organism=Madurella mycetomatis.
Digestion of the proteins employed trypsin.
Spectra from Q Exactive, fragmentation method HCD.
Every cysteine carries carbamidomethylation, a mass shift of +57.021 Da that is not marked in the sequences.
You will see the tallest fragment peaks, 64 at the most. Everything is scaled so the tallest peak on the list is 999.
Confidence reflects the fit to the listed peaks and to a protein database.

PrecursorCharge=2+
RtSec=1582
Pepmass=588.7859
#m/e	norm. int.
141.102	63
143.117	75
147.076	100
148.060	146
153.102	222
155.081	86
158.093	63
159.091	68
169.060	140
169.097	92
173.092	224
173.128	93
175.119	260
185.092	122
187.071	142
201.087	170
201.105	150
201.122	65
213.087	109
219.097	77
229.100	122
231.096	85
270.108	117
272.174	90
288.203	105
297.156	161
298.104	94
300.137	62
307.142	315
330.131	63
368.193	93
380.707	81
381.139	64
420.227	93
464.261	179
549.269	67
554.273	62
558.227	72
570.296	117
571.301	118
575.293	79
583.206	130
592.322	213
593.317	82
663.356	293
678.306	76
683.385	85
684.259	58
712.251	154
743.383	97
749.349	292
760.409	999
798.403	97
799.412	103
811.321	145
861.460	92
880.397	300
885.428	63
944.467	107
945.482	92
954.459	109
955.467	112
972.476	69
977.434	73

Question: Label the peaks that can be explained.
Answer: 175.12: y_1; 464.26: y_4; 592.32: y_5; 663.36: y_6; 760.41: y_7; 380.71: y_7^2; 861.46: y_8; 187.07: b_2; 158.09: y_1-17; 575.29: y_5-17; 743.38: y_7-17; 169.06: b_2-18; 298.10: b_3-18; 297.16: internal PAQ; 368.19: internal PAQA

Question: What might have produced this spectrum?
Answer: EGETPAQAFAR
Estimated confidence: 99%

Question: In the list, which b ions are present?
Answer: b2.

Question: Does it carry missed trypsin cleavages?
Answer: No missed cleavages.

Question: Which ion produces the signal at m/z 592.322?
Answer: m/z 592.322, ion y_5, the last 5 residues (QAFAR), charge 1+.